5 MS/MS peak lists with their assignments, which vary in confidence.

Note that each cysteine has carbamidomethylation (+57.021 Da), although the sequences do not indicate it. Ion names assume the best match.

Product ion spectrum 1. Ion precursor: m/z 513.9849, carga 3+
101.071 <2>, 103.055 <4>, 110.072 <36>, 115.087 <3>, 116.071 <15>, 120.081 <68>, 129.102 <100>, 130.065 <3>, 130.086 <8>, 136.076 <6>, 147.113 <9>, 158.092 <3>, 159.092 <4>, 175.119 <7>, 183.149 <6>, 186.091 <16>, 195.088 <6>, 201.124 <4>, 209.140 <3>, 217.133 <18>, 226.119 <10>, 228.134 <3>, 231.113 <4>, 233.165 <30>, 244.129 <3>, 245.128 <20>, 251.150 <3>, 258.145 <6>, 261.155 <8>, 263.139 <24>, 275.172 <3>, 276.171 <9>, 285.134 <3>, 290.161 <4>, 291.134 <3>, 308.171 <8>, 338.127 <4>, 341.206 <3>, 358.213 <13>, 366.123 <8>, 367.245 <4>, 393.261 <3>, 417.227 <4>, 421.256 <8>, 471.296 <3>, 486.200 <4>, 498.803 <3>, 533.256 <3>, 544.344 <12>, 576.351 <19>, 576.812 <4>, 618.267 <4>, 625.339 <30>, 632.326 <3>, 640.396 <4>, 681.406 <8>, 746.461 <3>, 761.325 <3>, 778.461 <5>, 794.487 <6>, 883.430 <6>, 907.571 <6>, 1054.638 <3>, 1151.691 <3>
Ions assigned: 147.113 -> y1 +K, 544.344 -> y5, 681.406 -> y6 +H, 341.206 -> y6++, 794.487 -> y7 +I, 907.571 -> y8 +I, 1054.638 -> y9 +F, 1151.691 -> y10 +P, 576.351 -> y10++, 746.461 -> b6, 498.803 -> b8++ +IH, 640.396 -> b11++ +GLI, 129.102 -> y1-H2O, 130.086 -> y1-NH3, 244.129 -> y2-NH3, 233.165 -> a2, 308.171 -> IHG internal, 358.213 -> PFI internal, 421.256 -> IIHG internal, 471.296 -> PFII internal, 110.072 -> imm H, 120.081 -> imm F
Best candidate: LFKPFIIHGLINK
How sure: confident
Molecular formula: C77H122N18O15
Order not fixed by the main ion series: L1-K3, G9-I11

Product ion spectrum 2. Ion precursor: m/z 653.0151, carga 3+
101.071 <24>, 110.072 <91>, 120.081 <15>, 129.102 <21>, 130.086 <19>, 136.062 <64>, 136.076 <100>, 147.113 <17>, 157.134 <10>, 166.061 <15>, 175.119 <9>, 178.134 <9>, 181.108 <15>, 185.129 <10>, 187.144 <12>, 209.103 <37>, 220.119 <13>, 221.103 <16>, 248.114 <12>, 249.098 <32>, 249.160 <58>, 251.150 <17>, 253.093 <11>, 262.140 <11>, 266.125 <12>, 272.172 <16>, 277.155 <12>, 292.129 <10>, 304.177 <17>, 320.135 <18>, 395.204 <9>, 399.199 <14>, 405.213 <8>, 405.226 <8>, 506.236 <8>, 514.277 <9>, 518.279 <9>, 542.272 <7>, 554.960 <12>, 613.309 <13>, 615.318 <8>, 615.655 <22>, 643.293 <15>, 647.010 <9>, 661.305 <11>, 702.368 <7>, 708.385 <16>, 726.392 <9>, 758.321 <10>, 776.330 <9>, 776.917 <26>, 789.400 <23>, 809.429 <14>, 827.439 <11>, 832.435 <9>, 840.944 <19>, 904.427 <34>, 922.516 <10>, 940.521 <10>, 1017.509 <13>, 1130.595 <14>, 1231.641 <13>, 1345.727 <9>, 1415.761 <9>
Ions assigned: 147.113 -> y1 +K, 262.140 -> y2 +D, 399.199 -> y3 +H, 702.368 -> y5 +FR, 789.400 -> y6 +S, 395.204 -> y6++, 904.427 -> y7 +D, 1017.509 -> y8 +I, 1130.595 -> y9 +L, 1231.641 -> y10 +T, 1415.761 -> y12 +AL, 708.385 -> y12++, 776.917 -> y13++ +H, 518.279 -> y13+++, 840.944 -> y14++ +Q, 615.318 -> y15+++ +Y, 277.155 -> b2 +LY, 405.213 -> b3 +Q, 542.272 -> b4 +H, 613.309 -> b5 +A, 726.392 -> b6 +L, 827.439 -> b7 +T, 940.521 -> b8 +L, 129.102 -> y1-H2O, 130.086 -> y1-NH3, 832.435 -> y14-NH3++, 809.429 -> b7-H2O, 922.516 -> b8-H2O, 249.160 -> a2, 514.277 -> a4, 647.010 -> parent-H2O+++, 157.134 -> AL-CO internal, 181.108 -> HA-CO internal, 185.129 -> AL internal, 209.103 -> HA internal, 253.093 -> HD internal, 266.125 -> QH internal, 292.129 -> YQ internal, 304.177 -> FR internal, 506.236 -> DSFR internal, 101.071 -> imm Q, 110.072 -> imm H, 120.081 -> imm F, 136.076 -> imm Y
Best candidate: LYQHALTLIDSFRHDK
How sure: confident
Molecular formula: C89H137N25O25
Order not fixed by the main ion series: F12-R13

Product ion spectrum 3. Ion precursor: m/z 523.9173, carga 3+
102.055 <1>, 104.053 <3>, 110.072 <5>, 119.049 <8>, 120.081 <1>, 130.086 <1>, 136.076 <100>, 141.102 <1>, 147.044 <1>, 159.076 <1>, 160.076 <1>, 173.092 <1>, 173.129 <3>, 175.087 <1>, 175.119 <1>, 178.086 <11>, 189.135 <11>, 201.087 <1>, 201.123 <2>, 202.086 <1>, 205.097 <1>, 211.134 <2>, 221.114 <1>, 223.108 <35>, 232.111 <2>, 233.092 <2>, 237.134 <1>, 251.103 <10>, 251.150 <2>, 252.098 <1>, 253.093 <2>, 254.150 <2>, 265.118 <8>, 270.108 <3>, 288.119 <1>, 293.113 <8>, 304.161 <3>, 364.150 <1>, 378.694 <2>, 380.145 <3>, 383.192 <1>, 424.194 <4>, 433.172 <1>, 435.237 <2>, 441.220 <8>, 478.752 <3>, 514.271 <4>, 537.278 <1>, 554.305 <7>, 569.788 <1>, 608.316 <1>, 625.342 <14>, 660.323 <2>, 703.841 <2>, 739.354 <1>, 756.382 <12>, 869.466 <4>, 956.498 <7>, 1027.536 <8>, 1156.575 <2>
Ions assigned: 175.119 -> y1 +R, 304.161 -> y2 +E, 441.220 -> y3 +H, 221.114 -> y3++, 554.305 -> y4 +L, 625.342 -> y5 +A, 756.382 -> y6 +M, 378.694 -> y6++, 159.076 -> b2 +SA, 424.194 -> y3-NH3, 537.278 -> y4-NH3, 608.316 -> y5-NH3, 739.354 -> y6-NH3, 102.055 -> imm E, 104.053 -> imm M, 110.072 -> imm H
Best candidate: SANNQVAEMALHER
How sure: tentative
Close rivals: SANNQVAMEALHER (doubtful)

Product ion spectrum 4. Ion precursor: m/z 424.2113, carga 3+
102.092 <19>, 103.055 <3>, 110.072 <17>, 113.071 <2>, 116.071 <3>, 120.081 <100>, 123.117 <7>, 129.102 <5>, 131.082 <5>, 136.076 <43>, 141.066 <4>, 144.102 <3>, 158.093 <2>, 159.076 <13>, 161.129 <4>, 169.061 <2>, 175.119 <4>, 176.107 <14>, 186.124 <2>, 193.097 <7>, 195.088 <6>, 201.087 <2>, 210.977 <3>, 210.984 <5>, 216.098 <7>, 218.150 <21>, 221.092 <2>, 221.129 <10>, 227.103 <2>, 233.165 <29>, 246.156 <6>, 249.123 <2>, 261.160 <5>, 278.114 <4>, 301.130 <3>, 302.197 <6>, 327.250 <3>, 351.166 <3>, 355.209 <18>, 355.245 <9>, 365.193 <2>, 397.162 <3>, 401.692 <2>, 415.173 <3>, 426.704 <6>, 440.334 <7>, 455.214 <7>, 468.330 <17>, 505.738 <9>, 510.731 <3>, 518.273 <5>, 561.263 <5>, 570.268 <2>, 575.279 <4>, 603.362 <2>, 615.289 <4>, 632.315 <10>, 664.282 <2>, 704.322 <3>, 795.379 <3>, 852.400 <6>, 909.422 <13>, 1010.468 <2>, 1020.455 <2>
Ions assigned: no assignments
Best candidate: not identified

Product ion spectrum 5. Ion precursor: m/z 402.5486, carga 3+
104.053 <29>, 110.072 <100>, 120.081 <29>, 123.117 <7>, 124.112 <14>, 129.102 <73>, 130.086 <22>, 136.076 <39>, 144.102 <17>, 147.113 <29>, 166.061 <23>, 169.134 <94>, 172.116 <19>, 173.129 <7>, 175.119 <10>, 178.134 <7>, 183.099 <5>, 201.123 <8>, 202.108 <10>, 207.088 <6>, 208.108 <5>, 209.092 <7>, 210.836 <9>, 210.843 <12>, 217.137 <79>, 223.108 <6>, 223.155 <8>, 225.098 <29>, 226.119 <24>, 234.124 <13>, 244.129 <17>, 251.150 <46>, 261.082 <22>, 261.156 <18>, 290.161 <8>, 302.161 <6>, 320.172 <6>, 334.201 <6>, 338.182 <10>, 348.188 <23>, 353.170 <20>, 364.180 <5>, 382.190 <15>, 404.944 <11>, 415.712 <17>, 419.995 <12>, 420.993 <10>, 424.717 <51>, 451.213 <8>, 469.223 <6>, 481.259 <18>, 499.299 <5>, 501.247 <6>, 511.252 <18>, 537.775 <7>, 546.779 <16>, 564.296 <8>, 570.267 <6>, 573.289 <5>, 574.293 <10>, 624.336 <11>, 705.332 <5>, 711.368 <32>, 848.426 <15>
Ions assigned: 147.113 -> y1 +K, 348.188 -> y4 +GGS, 848.426 -> y8, 424.717 -> y8++, 481.259 -> y9++ +L, 546.779 -> y10++ +M, 129.102 -> y1-H2O, 130.086 -> y1-NH3, 415.712 -> y8-H2O++, 537.775 -> y10-H2O++, 217.137 -> a2, 501.247 -> QSER internal, 104.053 -> imm M
Best candidate: LMLQSERGGSK
How sure: fairly confident
Molecular formula: C49H88N16O17S
Order not fixed by the main ion series: Q4-R7, G8-S10

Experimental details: Digestion enzyme: trypsin. Instrument used: Q Exactive.